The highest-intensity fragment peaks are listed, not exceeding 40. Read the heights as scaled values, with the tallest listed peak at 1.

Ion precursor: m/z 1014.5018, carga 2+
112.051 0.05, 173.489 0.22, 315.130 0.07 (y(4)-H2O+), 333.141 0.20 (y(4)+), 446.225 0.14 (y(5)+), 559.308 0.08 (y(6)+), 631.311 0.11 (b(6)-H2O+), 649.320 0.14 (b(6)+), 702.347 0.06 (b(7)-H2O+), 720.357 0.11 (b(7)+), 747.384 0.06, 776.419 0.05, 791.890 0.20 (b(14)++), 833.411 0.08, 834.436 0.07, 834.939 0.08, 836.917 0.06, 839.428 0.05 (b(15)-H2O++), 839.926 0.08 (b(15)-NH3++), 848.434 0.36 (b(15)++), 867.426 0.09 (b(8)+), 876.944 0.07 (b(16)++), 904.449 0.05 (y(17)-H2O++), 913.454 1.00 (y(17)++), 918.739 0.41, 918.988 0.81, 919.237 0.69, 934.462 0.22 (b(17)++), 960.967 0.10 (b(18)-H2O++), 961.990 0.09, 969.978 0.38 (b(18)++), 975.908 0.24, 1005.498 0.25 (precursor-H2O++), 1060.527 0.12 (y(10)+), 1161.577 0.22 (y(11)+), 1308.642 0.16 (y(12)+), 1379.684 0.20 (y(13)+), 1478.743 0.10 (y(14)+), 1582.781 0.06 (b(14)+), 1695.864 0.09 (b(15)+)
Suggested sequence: TTPSYVAFTDTERLIGDAA (99%)
Mods: none; Molecular formula: C89H138N22O32; Calculated mass: 2026.9848 Da; Matched intensity: 62%; Backbone bonds with an ion: 12 of 18; Observed mass: 2026.989 Da

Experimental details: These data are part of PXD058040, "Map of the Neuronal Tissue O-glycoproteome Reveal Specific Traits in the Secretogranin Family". The sample material stems from Homo sapiens. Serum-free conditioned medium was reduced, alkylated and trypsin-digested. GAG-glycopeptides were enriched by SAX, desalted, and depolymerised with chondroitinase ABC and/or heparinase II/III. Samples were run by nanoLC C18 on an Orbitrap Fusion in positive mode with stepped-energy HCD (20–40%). Digestion of the proteins employed trypsin. MS2 spectra: HCD, acquired on Orbitrap Fusion.